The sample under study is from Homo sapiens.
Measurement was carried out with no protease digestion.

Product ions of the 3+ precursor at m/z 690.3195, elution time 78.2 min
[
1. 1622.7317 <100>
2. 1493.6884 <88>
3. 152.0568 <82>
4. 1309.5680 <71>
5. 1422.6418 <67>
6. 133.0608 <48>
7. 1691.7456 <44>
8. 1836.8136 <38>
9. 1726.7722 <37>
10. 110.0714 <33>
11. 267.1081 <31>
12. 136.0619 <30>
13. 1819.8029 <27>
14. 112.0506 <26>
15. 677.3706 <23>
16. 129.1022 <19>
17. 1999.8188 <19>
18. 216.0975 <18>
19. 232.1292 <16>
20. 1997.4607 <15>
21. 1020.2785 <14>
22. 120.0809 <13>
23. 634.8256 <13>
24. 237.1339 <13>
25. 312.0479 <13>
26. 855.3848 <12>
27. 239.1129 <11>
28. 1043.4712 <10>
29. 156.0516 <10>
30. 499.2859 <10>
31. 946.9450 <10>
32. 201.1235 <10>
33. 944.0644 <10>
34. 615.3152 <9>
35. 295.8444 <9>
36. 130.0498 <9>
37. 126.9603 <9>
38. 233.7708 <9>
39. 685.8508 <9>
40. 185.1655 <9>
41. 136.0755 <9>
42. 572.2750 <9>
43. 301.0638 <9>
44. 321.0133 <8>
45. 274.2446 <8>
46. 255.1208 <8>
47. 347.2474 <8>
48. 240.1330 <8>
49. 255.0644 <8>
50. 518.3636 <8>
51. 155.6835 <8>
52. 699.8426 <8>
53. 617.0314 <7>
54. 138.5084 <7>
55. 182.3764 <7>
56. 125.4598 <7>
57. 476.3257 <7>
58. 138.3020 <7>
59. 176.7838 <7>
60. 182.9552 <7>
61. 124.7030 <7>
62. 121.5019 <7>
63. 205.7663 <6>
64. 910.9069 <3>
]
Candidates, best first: {"HELEEAEERADIAESQVN": 0.99}
Modified residues: none; Theoretical neutral mass: 2067.9345 Da; Bond coverage: 9 of 17; Observed mass: 2067.937 Da; Order not shown by the fragments: H1-E2, L3-E4, E5-D11
Matched peaks: 110.0714 (imm(H)) | 133.0608 (y1) | 216.0975 (internal-SQ) | 232.1292 (y2) | 239.1129 (a2) | 255.1208 (b4^2) | 267.1081 (b2) | 855.3848 (b15^2) | 910.9069 (b16-NH3^2) | 1309.5680 (b11) | 1422.6418 (b12) | 1493.6884 (b13) | 1622.7317 (b14) | 1691.7456 (b15-H2O) | 1819.8029 (b16-H2O)